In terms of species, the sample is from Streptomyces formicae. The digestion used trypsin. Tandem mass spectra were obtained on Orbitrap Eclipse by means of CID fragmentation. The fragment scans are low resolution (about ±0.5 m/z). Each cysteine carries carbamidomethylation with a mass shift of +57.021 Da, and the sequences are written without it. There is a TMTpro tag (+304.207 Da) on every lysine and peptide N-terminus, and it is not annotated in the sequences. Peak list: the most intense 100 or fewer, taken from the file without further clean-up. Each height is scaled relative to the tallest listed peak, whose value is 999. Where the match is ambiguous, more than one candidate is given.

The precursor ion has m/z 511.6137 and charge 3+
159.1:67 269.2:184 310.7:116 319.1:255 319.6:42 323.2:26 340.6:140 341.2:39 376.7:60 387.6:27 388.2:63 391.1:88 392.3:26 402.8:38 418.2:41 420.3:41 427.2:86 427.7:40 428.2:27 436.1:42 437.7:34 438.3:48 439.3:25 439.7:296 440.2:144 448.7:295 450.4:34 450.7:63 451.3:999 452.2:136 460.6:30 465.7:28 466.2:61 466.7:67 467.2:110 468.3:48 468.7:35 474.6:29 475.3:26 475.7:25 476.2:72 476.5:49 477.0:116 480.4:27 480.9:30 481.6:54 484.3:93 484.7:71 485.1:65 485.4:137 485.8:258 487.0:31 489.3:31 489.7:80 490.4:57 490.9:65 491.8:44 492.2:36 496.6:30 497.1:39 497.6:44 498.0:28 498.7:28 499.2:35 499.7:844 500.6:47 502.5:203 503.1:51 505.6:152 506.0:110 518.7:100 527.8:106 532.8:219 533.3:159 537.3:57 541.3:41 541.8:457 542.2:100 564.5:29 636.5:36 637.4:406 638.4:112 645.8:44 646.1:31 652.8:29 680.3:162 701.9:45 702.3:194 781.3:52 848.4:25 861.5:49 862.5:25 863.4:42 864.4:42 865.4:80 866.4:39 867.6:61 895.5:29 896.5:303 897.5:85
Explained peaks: 451.3: y1 +K; 637.4: y2 +W; 319.1: y2^2+; 427.2: y4^2+ +TD; 420.3: b1 +D; 533.3: b2 +L; 680.3: b3 +M[Oxidation]; 391.1: b4^2+ +T; 896.5: b5 +D; 448.7: b5^2+; 541.8: b6^2+ +W; 439.7: b5-H2O^2+; 532.8: b6-H2O^2+; 505.6: precursor-H2O^3+; 159.1: Imm-W; 452.2: y1 isotope; 638.4: y2 isotope; 897.5: b5 isotope
Top hit: DLM[Oxidation]TDWK
Certainty: 99%
Modified residues: oxidation on M3
Molecular formula: C56[13C]14H111N11[15N]4O20S
Error: -0.6 ppm
Share of listed intensity explained: 43%
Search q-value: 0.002
Species: Streptomyces formicae
Residues the ladder does not order: none